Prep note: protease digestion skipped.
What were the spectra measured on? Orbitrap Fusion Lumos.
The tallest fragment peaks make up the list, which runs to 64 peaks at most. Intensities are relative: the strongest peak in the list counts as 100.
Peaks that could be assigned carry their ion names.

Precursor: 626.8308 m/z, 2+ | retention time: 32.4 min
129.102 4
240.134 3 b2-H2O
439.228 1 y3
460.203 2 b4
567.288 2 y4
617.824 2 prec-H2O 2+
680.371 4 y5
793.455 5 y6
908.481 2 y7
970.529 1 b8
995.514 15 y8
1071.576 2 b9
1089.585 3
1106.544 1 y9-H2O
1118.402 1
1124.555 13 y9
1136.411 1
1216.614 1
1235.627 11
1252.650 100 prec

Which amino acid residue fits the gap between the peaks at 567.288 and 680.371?
The gap comes to 113.083. The residue that fits is leucine or isoleucine (L/I), residue mass 113.084.

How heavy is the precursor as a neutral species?
1251.647 Da = 2 × (m/z − 1.00728).

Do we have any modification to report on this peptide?
None to report.

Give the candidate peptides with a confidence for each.
1. KESDILQRTY (99%)

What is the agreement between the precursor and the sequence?
A theoretical m/z of 626.8302 puts the error at +0.9 ppm.